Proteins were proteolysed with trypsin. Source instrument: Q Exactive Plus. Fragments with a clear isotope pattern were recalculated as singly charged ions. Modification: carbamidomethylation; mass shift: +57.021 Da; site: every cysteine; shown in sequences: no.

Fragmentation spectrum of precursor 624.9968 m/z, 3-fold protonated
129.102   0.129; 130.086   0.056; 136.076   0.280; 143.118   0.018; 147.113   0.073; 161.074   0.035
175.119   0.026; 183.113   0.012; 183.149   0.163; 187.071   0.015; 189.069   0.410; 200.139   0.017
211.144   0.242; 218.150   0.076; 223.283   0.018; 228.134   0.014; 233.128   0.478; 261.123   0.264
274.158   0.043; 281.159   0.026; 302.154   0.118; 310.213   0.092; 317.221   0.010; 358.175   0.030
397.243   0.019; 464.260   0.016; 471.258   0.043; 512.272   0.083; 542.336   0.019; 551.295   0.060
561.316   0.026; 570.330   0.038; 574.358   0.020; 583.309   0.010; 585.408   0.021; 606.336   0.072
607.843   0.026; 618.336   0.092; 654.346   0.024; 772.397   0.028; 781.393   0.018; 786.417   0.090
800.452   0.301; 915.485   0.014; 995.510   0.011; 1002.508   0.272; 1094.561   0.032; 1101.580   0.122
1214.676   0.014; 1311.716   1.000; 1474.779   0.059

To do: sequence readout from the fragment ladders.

Given a precursor m/z of 624.9968 and a charge of 3+, the neutral mass equals 1871.969 Da.

We read the y series from the C-terminus, starting from water plus a proton (19.018):
y1 147.113: +128.095 = K
y2 218.150: +71.037 = A
y3 317.221: +99.071 = V
y5 574.358: +257.137 = a gap (could be E + K, or R + T, in either order)
y7 800.452: +226.094 = a gap (could be E + P, in either order)
y8 915.485: +115.033 = D
y9 1002.508: +87.023 = S
y10 1101.580: +99.072 = V
y11 1214.676: +113.096 = L/I
y12 1311.716: +97.040 = P
y13 1474.779: +163.063 = Y
From the last y ion up to MH+: 398.20 = a gap of unknown composition

Series: b; read from: N-terminus; start: a proton (1.007):
b2 189.069: +188.062 = a gap (could be G + M, or S + T, in either order)
b3 302.154: +113.085 = L/I
b? 772.397: +470.243 = a gap of unknown composition

Joining the ladders at b 302.154 and y 1474.779: 97.05 = P

From these steps alone: [188.062]LPYPLVSD[226.094][257.137]VAK. Leu and Ile weigh the same, so both are written L.

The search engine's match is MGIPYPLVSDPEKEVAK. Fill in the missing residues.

MG weighs 188.062, for the gap of 188.062.
PE weighs 226.095, for the gap of 226.094.
KE weighs 257.138, for the gap of 257.137.
Whole peptide: calculated 1871.970 Da, measured 1871.969.

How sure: 0.99
Peak identities: 147.113 [y1+] | 218.150 [y2+] | 317.221 [y3+] | 574.358 [y5+] | 800.452 [y7+] | 915.485 [y8+] | 1002.508 [y9+] | 1101.580 [y10+] | 551.295 [y10++] | 1214.676 [y11+] | 607.843 [y11++] | 1311.716 [y12+] | 1474.779 [y13+] | 786.417 [y14++] | 189.069 [b2+] | 302.154 [b3+] | 772.397 [b7+] | 129.102 [y1-H2O+] | 130.086 [y1-NH3+] | 200.139 [y2-H2O+] | 161.074 [a2+] | 274.158 [a3+] | 183.149 [internal-IP-CO] | 211.144 [internal-IP] | 233.128 [internal-PY-CO] | 261.123 [internal-PY] | 310.213 [internal-PLV] | 358.175 [internal-PYP] | 397.243 [internal-PLVS] | 471.258 [internal-IPYP] | 512.272 [internal-PLVSD] | 570.330 [internal-PYPLV] | 583.309 [internal-PEKEV] | 654.346 [internal-PEKEVA] | 136.076 [Y immonium]